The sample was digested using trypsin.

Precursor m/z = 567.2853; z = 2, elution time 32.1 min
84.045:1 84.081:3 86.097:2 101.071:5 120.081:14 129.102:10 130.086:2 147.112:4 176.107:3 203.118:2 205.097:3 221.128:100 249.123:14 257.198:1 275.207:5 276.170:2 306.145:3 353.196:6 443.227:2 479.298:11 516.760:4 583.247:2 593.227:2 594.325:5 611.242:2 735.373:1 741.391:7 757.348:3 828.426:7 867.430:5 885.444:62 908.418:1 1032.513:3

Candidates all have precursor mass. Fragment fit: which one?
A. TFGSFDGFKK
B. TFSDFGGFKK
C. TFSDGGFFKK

TFGSFDGFKK (A). The matched b and y ions number 12 for A, 8 for B and 7 for C.

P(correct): 99%
Annotation: 221.128 [a2], 885.444 [y8], 120.081 [Imm-F], 249.123 [b2], 479.298 [y4], 129.102 [y1-H2O], 741.391 [y6], 828.426 [y7], 594.325 [y5], 275.207 [y2], 867.430 [y8-H2O], 516.760 [y9^2+], 147.112 [y1], 84.081 [Imm-K-NH3], 306.145 [b3], 205.097 [internal-FG], 1032.513 [y9], 276.170 [internal-FK], 443.227 [y8^2+], 130.086 [y1-NH3], 257.198 [y2-H2O]